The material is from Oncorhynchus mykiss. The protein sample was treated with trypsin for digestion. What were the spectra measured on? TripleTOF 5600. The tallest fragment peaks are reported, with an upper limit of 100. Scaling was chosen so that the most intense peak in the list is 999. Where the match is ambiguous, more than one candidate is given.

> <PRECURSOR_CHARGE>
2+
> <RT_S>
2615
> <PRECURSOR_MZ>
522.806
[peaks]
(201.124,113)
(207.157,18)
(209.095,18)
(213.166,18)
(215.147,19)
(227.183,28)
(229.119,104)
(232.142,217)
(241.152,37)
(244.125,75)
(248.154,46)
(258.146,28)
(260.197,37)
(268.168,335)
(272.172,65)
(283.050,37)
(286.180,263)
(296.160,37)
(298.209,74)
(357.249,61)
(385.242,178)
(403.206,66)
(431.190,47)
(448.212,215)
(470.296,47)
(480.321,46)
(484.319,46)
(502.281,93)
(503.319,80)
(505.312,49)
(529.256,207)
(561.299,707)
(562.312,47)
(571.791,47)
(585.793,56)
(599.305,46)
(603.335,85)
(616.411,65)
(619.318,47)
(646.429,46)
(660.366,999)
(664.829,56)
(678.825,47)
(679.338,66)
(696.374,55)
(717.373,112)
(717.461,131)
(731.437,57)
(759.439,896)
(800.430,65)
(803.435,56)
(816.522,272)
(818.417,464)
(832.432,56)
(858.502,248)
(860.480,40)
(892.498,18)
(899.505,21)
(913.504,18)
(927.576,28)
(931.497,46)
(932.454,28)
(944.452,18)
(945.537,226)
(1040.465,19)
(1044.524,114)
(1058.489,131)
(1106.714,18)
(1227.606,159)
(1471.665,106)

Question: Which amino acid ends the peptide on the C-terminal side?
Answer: Arginine, i.e. R.

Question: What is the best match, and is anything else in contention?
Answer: VSVVVITDGR - 99%

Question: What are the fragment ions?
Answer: y2 = 232.142, y4 = 448.212, y5 = 561.299, y6 = 660.366, y7 = 759.439, y8 = 858.502, y9 = 945.537, b3 = 286.180, b4 = 385.242, b5 = 484.319, y4-NH3 = 431.190, b3-H2O = 268.168, a4 = 357.249

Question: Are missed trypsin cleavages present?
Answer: It has none.

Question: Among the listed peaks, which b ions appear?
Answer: b3, b4 and b5.